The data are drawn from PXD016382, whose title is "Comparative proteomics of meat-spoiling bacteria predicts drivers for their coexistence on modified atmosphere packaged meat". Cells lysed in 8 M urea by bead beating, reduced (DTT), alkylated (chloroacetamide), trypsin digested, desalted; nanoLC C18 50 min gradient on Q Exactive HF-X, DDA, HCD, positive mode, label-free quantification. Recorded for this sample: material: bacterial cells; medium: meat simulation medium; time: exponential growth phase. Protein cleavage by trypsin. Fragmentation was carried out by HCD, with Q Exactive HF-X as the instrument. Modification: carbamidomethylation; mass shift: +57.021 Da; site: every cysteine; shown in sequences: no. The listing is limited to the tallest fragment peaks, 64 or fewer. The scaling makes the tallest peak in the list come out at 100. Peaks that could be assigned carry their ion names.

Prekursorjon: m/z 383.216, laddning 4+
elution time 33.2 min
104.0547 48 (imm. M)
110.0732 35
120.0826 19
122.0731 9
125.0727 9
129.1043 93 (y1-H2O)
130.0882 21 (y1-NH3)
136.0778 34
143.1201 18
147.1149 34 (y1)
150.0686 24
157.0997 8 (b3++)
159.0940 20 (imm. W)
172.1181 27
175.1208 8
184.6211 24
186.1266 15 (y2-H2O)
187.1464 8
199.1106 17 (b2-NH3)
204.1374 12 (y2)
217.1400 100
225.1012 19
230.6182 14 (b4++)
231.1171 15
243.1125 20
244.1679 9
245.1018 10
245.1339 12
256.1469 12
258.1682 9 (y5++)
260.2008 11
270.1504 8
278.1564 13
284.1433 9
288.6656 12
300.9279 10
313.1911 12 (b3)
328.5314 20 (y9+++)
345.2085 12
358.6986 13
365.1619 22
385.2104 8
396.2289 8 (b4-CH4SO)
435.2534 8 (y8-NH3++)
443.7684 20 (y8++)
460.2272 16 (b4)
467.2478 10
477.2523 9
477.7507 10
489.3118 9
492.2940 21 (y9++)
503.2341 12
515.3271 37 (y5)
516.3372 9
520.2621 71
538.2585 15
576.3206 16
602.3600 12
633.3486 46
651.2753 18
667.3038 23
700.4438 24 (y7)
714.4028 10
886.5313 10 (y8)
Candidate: KSPM[Oxidation]SPWGKPTLGK, 99%
Chemical formula: C69H112N18O19S
Theoretical neutral mass: 1528.8072 Da
Share of listed intensity explained: 37%
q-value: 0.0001
Protein: Large ribosomal subunit protein uL2 (rplB, A0A1D2JV97)
Organism: Brochothrix thermosphacta
Neutral mass: 1528.835 Da
Order not fixed by the main ion series: K1-P3, G8-K9, P10-L12